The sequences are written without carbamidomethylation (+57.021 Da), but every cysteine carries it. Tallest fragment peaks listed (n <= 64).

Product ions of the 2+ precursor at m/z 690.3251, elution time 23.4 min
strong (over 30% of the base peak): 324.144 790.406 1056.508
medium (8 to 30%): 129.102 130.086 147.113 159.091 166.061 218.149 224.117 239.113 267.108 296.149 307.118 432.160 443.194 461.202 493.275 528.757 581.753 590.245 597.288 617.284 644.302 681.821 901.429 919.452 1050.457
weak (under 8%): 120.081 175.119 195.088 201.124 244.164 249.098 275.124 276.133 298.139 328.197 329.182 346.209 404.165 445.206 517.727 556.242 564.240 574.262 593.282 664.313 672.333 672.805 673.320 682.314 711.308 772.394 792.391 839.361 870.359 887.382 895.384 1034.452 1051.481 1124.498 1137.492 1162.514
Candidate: WHHEPAEFQAK
Confidence: 0.99
Formula: C64H86N18O17
Precursor mass error: -4.5 ppm
Explained intensity: 81%
Bond coverage: 8 of 10
Protein: Beta-hexosaminidase subunit beta (HEXB, P07686)
Residues: 111-121
Protein's organism: Homo sapiens
Order not shown by the fragments: P5-E7
What each peak is: 120.081 [Imm-F], 129.102 [y1-H2O], 130.086 [y1-NH3], 147.113 [y1], 159.091 [Imm-W], 201.124 [y2-NH3], 218.149 [y2], 239.113 [internal-HE-CO], 249.098 [internal-HE-H2O], 267.108 [internal-HE], 275.124 [internal-HH], 276.133 [internal-FQ], 296.149 [a2], 298.139 [internal-EPA], 324.144 [b2], 328.197 [y3-H2O], 329.182 [y3-NH3], 346.209 [y3], 404.165 [internal-HHE], 443.194 [b3-H2O], 445.206 [internal-PAEF], 461.202 [b3], 493.275 [y4], 517.727 [b8(2+)], 528.757 [y9(2+)], 581.753 [b9(2+)], 590.245 [b4], 597.288 [y10(2+)], 617.284 [b10(2+)], 644.302 [internal-PAEFQA], 681.821 [prec-NH3(2+)], 772.394 [y7-H2O], 790.406 [y7], 887.382 [b7], 901.429 [y8-H2O], 919.452 [y8], 1034.452 [b8], 1056.508 [y9], 1162.514 [b9]

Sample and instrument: The sample was obtained from Homo sapiens. Experimental condition: material: conditioned medium (secretome); treatment: normoxia (21% oxygen); time: 24 h; medium: serum-free DMEM; method: SILAC (heavy R10/K8 and light R0/K0, mixed 1:1); silac mix: bone tropic light, parental heavy. Enzyme: trypsin. Fragmentation: HCD.